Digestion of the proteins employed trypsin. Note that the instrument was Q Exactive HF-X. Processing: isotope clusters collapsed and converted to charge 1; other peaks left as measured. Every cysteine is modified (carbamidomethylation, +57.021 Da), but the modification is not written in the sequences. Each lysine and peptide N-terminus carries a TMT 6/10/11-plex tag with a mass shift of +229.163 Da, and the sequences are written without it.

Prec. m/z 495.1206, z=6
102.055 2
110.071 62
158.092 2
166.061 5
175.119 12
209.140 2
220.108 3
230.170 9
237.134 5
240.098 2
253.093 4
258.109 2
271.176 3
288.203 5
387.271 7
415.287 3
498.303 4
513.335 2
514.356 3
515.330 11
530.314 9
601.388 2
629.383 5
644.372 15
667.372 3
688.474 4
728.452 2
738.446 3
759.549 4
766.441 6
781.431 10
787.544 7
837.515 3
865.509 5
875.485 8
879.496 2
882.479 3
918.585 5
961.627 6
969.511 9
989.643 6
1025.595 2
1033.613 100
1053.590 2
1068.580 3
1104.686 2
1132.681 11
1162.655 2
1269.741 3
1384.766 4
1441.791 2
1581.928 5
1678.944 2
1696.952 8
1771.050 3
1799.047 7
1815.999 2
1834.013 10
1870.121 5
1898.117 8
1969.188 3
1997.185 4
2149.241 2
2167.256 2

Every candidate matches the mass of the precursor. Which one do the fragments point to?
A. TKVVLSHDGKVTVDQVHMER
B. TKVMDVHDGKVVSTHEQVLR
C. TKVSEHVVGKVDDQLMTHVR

Option B, TKVMDVHDGKVVSTHEQVLR. A count of matched b and y ions gives 3 for A, 23 for B and 3 for C.

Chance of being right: 0.99
Peak labels:
102.055 imm(E)
110.071 imm(H)
158.092 y1-NH3
175.119 y1
209.140 internal VH-CO
230.170 cleaved tag
237.134 internal VH
240.098 internal EQ-H2O
253.093 internal HD
258.109 internal EQ
271.176 y2-NH3
288.203 y2
387.271 y3
415.287 internal GK
498.303 y4-NH3
514.356 internal GKV
515.330 y4
530.314 internal DGK
629.383 internal DGKV
644.372 y5
667.372 internal HDGK
688.474 b2
759.549 a3
781.431 y6
787.544 b3
882.479 y7
918.585 b4
969.511 y8
1033.613 b5
1068.580 y9
1104.686 a6
1132.681 b6
1269.741 b7
1384.766 b8
1441.791 b9
1581.928 y12
1678.944 y13-H2O
1696.952 y13
1771.050 a10
1799.047 b10
1815.999 y14-H2O
1834.013 y14
1870.121 a11
1898.117 b11
1969.188 a12
1997.185 b12
2167.256 b14-H2O